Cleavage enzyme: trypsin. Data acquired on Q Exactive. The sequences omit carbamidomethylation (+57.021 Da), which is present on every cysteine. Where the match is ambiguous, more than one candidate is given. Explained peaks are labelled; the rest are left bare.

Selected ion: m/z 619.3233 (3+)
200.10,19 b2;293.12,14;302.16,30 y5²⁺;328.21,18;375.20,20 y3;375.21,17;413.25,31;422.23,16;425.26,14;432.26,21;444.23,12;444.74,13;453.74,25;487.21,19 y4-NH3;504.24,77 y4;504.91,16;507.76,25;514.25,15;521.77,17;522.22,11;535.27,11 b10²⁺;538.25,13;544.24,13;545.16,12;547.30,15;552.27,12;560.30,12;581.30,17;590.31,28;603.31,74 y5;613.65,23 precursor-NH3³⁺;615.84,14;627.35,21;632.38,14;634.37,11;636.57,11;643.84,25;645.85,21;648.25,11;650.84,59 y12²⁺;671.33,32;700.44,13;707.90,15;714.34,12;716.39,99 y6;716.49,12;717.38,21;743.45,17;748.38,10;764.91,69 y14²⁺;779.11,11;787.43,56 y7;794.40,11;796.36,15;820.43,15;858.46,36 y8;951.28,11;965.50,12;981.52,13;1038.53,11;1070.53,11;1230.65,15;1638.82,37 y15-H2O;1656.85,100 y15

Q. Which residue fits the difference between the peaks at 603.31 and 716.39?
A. Observed difference: 113.08. Matching residue: leucine or isoleucine (L/I). Residue mass: 113.08.

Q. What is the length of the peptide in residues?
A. 17 residues in total.

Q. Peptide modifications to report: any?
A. None.

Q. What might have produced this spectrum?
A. AQQDLADKQAALVEAER
Conf.: very strong

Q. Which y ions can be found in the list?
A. y3, y4, y5, y6, y7, y8, y12, y14 and y15.

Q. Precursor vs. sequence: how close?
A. Calculated m/z: 619.3218; error: +2.4 ppm.